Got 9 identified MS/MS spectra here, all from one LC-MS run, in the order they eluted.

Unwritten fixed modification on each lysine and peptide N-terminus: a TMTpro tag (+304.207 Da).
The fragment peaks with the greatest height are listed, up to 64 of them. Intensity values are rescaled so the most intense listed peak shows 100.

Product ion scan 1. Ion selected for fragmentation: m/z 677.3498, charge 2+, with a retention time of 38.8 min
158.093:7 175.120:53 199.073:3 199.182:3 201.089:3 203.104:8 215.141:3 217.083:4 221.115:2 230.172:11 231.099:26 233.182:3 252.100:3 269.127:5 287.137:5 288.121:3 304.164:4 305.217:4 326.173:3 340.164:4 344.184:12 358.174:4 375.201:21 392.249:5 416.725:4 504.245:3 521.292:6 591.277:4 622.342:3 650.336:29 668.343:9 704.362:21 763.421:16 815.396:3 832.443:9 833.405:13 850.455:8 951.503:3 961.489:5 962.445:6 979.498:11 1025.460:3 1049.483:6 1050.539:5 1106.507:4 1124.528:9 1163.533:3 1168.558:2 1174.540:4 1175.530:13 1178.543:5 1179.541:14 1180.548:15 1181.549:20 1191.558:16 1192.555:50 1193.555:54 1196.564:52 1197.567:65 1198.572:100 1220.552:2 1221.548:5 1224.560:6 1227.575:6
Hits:
  SEELSEAER (prob. 0.99)
Assignments: 158.093: y1-NH3, 175.120: y1, 287.137: y2-NH3, 288.121: int(SEA), 304.164: y2, 305.217: whole tag, 358.174: y3-NH3, 375.201: y3, 392.249: b1, 504.245: y4, 521.292: b2, 591.277: y5, 622.342: a3, 650.336: b3, 668.343: prec-H2O^2, 704.362: y6, 763.421: b4, 815.396: y7-H2O, 832.443: b5-H2O, 833.405: y7, 850.455: b5, 951.503: a6, 961.489: b6-H2O, 962.445: y8, 979.498: b6, 1050.539: b7

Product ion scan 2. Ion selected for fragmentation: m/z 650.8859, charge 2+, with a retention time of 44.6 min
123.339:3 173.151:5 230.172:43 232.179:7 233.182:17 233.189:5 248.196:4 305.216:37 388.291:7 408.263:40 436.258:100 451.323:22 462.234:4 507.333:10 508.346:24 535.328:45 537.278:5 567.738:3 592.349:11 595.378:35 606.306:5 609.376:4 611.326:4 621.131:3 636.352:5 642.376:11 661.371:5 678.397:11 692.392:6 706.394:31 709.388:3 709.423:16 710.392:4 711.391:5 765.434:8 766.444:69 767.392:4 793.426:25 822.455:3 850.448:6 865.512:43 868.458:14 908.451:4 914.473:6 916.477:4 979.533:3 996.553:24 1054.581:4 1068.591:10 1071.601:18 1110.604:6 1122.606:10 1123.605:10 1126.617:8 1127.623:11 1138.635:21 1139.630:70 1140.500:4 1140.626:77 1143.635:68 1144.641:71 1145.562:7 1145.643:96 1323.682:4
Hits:
  MVGNSGK (prob. 0.99)
Assignments: 305.216: whole tag, 408.263: a1, 436.258: b1, 451.323: y1, 507.333: a2, 508.346: y2, 535.328: b2, 592.349: b3, 595.378: y3, 642.376: prec-NH3^2, 678.397: a4, 692.392: y4-NH3, 706.394: b4, 709.423: y4, 765.434: a5, 766.444: y5, 793.426: b5, 822.455: a6, 850.448: b6, 865.512: y6

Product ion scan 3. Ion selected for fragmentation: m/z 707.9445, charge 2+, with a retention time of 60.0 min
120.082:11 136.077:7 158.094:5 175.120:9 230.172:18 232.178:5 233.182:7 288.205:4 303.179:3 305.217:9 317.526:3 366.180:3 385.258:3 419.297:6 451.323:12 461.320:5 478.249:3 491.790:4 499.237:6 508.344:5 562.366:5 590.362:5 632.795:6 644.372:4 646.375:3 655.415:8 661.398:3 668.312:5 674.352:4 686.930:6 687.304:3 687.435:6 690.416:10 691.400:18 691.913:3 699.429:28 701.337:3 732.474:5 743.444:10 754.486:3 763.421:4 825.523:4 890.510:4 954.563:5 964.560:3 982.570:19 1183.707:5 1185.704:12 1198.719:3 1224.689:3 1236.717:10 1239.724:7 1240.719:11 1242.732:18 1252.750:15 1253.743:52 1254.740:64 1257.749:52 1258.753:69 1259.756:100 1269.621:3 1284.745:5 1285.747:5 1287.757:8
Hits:
  REAVFGK (prob. 0.99)
Assignments: 120.082: immonium F, 305.217: whole tag, 451.323: y1, 461.320: b1, 508.344: y2, 562.366: a2, 590.362: b2, 644.372: b3-NH3, 655.415: y3, 661.398: b3, 699.429: prec-NH3^2, 743.444: b4-NH3, 754.486: y4, 825.523: y5, 890.510: b5-NH3, 954.563: y6, 964.560: b6

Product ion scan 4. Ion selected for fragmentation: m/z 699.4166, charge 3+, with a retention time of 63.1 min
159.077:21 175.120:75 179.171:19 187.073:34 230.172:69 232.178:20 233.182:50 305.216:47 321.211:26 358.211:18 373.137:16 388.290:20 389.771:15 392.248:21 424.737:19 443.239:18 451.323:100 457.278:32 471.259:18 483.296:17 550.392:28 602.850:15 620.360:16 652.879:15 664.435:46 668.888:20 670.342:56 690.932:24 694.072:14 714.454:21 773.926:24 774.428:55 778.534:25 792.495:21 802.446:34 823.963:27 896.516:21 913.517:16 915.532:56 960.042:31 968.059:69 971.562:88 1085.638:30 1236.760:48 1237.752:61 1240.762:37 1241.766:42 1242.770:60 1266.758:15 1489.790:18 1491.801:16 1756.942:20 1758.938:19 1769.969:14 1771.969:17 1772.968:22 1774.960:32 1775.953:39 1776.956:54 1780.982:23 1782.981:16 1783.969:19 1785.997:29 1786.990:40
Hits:
  SYDKTTQNVK (prob. 0.99)
Assignments: 305.216: whole tag, 392.248: b1, 451.323: y1, 550.392: y2, 652.879: b6^2, 664.435: y3, 670.342: b3, 773.926: b8^2, 792.495: y4

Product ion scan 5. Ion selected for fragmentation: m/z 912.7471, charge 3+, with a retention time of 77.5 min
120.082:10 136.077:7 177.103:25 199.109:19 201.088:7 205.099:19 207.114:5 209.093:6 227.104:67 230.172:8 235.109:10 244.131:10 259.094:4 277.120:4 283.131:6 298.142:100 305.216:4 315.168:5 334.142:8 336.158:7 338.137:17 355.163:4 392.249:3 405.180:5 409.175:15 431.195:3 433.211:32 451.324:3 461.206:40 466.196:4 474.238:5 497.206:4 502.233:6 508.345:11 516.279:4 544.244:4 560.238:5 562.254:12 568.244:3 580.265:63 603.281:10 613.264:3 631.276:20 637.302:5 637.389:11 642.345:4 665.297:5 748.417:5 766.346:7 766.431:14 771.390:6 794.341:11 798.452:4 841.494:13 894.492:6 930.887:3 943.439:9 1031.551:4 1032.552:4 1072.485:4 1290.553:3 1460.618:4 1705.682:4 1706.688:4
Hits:
  SSYEGDEEEEMDHQEEGK (prob. 0.90)
Assignments: 136.077: immonium Y, 305.216: whole tag, 392.249: b1, 451.324: y1, 508.345: y2, 516.279: y6^2, 637.389: y3, 642.345: b3, 748.417: y4-H2O, 766.431: y4, 771.390: b4, 894.492: y5, 943.439: b6, 1031.551: y6, 1032.552: y6+i, 1072.485: b7, 1705.682: b12, 1706.688: b12+i

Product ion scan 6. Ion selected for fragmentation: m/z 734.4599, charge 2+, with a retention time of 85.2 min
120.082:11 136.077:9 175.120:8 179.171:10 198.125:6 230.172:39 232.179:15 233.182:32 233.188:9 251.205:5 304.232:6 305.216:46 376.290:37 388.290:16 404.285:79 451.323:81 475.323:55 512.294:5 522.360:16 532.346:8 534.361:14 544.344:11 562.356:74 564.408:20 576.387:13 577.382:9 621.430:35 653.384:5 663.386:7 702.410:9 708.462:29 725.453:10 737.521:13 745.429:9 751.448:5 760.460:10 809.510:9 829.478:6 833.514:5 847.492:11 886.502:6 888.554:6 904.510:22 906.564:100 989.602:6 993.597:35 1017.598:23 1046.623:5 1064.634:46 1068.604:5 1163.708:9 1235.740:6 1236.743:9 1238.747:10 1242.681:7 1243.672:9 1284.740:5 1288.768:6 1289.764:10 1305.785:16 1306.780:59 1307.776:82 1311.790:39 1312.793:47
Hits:
  VASPTSGLK (prob. 0.99)
Assignments: 305.216: whole tag, 376.290: a1, 404.285: b1, 451.323: y1, 475.323: b2, 534.361: a3, 544.344: b3-H2O, 562.356: b3, 564.408: y2, 621.430: y3, 708.462: y4, 725.453: prec-H2O^2, 760.460: b5, 809.510: y5, 829.478: b6-H2O, 847.492: b6, 886.502: b7-H2O, 888.554: y6-H2O, 904.510: b7, 906.564: y6, 989.602: a8, 993.597: y7, 1017.598: b8, 1046.623: y8-H2O, 1064.634: y8

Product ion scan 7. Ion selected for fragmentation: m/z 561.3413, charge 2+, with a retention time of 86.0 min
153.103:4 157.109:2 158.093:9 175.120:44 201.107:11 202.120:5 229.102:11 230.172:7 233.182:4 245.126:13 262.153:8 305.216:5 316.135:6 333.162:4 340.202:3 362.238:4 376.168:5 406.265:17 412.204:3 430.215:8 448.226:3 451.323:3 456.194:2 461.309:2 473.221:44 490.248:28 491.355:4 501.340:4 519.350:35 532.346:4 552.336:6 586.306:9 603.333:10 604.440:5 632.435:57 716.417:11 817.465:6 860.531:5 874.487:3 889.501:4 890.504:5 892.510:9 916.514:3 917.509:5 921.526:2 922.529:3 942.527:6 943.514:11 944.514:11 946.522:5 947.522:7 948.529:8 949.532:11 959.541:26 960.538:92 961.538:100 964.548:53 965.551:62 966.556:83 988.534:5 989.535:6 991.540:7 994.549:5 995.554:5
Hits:
  TILPMSR (prob. 0.98)
Assignments: 157.109: y1-H2O, 158.093: y1-NH3, 175.120: y1, 245.126: y2-NH3, 262.153: y2, 305.216: whole tag, 316.135: int(PMS), 376.168: y3-NH3, 406.265: b1, 473.221: y4-NH3, 490.248: y4, 491.355: a2, 501.340: b2-H2O, 519.350: b2, 552.336: prec-H2O^2, 586.306: y5-NH3, 603.333: y5, 604.440: a3, 632.435: b3, 716.417: y6, 860.531: b5

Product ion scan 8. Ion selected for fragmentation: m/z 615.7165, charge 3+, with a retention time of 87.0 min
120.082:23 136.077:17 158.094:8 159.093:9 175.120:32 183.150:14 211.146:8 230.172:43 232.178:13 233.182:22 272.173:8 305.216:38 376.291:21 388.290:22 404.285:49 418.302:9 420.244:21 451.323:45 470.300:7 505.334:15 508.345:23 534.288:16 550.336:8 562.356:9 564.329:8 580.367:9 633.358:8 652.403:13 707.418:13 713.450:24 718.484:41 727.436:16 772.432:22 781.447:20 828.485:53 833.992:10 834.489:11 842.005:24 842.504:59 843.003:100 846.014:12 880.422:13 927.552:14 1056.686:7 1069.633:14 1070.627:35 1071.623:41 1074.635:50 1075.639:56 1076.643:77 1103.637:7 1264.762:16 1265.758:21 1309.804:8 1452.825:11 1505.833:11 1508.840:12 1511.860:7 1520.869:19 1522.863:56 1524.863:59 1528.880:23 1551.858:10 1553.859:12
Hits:
  DNVRPLQPLGK (prob. 0.90)
Assignments: 305.216: whole tag, 420.244: b1, 451.323: y1, 508.345: y2, 534.288: b2, 564.329: b7^2, 633.358: b3, 713.450: y10^2, 718.484: y4, 772.432: b4-NH3, 1056.686: y7

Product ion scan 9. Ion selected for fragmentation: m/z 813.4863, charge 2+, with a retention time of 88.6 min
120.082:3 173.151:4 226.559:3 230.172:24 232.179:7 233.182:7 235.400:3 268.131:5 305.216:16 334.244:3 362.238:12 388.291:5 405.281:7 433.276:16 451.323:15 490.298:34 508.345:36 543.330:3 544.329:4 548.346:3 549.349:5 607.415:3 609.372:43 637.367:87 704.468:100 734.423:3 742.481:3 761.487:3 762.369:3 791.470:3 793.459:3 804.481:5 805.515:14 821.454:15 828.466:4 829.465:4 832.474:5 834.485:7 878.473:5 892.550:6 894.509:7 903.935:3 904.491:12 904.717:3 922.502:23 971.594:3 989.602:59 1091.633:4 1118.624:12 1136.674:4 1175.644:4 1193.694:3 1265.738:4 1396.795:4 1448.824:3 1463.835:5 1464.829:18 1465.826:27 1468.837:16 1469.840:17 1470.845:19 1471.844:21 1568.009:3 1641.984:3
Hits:
  GAGFPSTPVGK (prob. 0.99)
Assignments: 120.082: immonium F, 305.216: whole tag, 334.244: a1, 362.238: b1, 405.281: a2, 433.276: b2, 451.323: y1, 490.298: b3, 508.345: y2, 607.415: y3, 609.372: a4, 637.367: b4, 704.468: y4, 734.423: b5, 793.459: a6, 804.481: prec-H2O^2, 805.515: y5, 821.454: b6, 892.550: y6, 894.509: a7, 904.491: b7-H2O, 922.502: b7, 971.594: y7-H2O, 989.602: y7, 1118.624: b9, 1136.674: y8, 1175.644: b10, 1193.694: y9

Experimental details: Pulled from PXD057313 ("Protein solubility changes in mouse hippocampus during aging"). The sample is from Mus musculus. The study examines how protein solubility changes in the mouse hippocampus during aging, profiling soluble and insoluble protein fractions. Samples from different ages and fractions were labelled with 18-plex TMT, pooled, and fractionated by basic pH reverse phase chromatography, so each run holds all conditions. The sample: run type: fraction series; material: hippocampus; fraction: 9. Digested with trypsin. Acquisition details: instrument Orbitrap Exploris 480, fragmentation HCD.